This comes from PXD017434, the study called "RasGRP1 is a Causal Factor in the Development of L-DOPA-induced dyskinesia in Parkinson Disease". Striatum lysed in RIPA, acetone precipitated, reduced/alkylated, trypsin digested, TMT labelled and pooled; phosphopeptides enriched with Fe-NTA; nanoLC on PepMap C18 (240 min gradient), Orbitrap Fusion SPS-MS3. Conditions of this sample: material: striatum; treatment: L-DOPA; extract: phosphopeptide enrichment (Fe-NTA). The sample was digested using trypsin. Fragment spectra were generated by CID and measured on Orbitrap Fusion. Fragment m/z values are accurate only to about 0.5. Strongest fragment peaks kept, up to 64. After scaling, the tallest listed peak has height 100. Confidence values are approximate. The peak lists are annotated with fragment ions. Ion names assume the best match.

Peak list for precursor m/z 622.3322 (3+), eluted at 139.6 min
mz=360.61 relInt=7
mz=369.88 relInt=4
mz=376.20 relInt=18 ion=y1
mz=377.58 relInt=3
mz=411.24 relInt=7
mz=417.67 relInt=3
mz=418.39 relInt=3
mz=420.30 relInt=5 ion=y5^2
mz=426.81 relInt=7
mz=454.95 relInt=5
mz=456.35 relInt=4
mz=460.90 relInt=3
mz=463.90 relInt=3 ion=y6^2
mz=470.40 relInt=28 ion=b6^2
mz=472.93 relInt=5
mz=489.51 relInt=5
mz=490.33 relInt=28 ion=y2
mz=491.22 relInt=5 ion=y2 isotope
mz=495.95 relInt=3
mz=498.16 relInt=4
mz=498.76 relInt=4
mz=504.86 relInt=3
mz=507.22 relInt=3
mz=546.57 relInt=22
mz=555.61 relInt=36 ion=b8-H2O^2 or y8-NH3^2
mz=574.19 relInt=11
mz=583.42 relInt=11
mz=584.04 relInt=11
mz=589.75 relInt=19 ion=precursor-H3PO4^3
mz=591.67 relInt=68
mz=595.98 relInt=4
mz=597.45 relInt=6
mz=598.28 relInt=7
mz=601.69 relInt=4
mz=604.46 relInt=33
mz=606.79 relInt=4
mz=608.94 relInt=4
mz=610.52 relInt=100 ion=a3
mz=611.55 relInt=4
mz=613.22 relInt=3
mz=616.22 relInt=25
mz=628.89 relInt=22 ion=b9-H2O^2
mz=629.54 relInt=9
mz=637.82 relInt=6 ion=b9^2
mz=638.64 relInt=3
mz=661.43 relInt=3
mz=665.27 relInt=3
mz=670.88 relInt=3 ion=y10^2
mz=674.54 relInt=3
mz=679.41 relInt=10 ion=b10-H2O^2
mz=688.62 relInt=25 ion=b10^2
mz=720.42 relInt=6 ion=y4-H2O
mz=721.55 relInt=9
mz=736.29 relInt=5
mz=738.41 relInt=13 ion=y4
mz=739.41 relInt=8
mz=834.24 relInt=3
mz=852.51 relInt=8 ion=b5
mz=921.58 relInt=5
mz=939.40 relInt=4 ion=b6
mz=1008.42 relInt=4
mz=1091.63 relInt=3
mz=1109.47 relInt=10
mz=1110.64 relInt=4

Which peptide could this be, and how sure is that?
{"[TMT6plex]-QS[Phospho]LTLSSTFTNK[TMT6plex]": "90%", "[TMT6plex]-QSLT[Phospho]LSSTFTNK[TMT6plex]": "5%"}

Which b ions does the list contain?
b5, b6, b9 and b10.